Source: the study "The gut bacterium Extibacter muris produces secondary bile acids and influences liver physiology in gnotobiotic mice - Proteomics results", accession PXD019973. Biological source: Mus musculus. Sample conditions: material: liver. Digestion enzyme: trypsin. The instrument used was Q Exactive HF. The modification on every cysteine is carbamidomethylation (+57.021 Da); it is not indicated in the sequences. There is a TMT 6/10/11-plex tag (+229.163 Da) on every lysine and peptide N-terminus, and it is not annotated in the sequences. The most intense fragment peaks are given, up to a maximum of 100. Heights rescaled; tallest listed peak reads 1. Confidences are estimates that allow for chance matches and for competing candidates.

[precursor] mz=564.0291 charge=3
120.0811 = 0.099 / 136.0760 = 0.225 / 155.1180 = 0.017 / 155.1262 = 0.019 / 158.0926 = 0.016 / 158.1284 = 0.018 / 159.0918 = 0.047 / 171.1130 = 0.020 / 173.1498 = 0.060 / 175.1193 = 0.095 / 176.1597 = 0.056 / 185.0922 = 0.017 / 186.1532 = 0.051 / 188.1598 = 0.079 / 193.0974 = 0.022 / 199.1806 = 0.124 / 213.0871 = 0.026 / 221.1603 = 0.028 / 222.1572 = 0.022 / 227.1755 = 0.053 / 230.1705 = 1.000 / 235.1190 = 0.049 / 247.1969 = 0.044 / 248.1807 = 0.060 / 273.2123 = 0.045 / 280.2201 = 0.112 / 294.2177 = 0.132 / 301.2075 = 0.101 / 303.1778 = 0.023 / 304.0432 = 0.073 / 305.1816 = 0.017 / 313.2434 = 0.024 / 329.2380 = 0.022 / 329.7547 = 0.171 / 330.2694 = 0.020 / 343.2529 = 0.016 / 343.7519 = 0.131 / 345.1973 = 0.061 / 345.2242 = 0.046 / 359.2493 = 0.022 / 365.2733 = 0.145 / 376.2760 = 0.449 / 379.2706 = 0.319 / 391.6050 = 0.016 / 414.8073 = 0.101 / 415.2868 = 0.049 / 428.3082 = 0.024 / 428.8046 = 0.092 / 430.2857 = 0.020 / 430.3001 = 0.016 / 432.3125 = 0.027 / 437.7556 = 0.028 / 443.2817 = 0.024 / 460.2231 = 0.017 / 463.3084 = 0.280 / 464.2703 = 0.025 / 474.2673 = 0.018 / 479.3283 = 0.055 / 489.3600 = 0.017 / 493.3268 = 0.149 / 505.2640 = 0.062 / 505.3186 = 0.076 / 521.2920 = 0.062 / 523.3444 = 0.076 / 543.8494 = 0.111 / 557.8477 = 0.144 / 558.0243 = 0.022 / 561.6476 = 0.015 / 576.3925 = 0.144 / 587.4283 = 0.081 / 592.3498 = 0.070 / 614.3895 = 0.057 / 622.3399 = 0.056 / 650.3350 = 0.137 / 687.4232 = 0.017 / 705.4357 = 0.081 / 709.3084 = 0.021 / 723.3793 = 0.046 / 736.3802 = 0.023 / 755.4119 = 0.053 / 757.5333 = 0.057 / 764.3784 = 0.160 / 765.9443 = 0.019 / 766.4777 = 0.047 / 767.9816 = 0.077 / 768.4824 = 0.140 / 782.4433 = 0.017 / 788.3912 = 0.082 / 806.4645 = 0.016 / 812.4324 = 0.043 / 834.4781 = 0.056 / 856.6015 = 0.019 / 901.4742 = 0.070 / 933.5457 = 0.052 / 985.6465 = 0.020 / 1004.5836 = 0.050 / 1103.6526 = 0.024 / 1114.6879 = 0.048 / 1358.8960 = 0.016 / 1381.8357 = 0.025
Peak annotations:
376.28,y1
463.31,y2
576.39,y3
705.44,y4
834.48,y5
933.55,y6
1004.58,y7
1103.65,y8
587.43,b1
294.22,b1^2
343.75,b2^2
757.53,b3
379.27,b3^2
856.60,b4
428.80,b4^2
985.65,b5
493.33,b5^2
1114.69,b6
557.85,b6^2
614.39,b7^2
359.25,y1-NH3
687.42,y4-H2O
558.02,precursor-H2O^3
230.17,whole tag
Top candidate: KVAVEELSK
Posterior probability: 99%
Error: +0.6 ppm
Bonds covered: 8 of 8
Protein match: Ribosyldihydronicotinamide dehydrogenase [quinone] (Nqo2, Q9JI75)
Organism: Mus musculus
Measured neutral mass: 1689.065 Da